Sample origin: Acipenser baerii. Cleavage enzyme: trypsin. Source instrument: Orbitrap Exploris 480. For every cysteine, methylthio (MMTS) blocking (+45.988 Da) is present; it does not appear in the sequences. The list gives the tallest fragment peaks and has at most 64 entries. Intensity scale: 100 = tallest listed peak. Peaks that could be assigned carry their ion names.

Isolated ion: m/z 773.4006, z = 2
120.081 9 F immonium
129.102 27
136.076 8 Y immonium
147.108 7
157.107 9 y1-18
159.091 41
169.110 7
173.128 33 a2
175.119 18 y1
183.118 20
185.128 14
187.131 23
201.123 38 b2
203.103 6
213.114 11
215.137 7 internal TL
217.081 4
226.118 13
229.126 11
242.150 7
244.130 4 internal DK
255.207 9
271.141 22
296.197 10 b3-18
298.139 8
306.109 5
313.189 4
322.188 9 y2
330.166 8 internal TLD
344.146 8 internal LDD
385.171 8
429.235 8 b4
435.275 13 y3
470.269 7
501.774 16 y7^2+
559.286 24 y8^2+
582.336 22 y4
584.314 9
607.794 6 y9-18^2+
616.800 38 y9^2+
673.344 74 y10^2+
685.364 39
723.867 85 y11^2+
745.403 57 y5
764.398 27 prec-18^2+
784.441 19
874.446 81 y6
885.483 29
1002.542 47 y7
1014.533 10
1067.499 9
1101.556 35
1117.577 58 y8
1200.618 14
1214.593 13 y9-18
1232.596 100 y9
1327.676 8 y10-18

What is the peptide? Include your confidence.
VTLDDKEYFLFR
How sure: firm

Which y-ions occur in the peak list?
y1, y2, y3, y4, y5, y6, y7, y8, y9, y10 and y11.